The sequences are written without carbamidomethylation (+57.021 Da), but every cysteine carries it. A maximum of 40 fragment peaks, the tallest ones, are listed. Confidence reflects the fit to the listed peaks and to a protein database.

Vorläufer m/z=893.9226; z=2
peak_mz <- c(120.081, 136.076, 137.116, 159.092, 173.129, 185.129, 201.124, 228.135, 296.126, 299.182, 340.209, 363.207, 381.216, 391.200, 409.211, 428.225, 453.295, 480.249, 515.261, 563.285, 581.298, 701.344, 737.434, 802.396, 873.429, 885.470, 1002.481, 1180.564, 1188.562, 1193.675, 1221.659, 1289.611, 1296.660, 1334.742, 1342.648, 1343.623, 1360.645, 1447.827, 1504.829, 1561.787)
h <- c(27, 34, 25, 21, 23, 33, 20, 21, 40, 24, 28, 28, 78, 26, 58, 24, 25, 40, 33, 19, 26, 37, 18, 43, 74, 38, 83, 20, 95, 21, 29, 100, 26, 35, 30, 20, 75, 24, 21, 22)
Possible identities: {"EPSLATWEATWSEGSK[Label:13C(6)15N(2)]": 0.99}
Mods: a heavy SILAC label on K16
Calculated monoisotopic mass: 1785.8301 Da
Error: +0.3 ppm
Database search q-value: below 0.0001
From protein: LIM domain only protein 7 (LMO7, Q8WWI1)
Location: 1293-1308
Species: Homo sapiens
Order not shown by the fragments: E1-L4, G14-K16
Annotated peaks:
- 299.182: y3
- 428.225: y4
- 515.261: y5
- 701.344: y6
- 802.396: y7
- 873.429: y8
- 1002.481: y9
- 1188.562: y10
- 1289.611: y11
- 1360.645: y12
- 1342.648: y12-H2O
- 1343.623: y12-NH3
- 296.126: b3-H2O
- 409.211: b4-H2O
- 480.249: b5-H2O
- 581.298: b6-H2O
- 173.129: SL-CO internal
- 201.124: SL internal
- 159.092: imm W

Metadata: The sample under study is from Homo sapiens. Experimental condition: strain: PC-3; material: cells; extract: streptavidin pull-down of APEX-biotinylated proteins; silac mix: light empty-vector APEX control and heavy APEX-G3BP1. For digestion, trypsin was used. Instrument and fragmentation method: Orbitrap Fusion Lumos, HCD.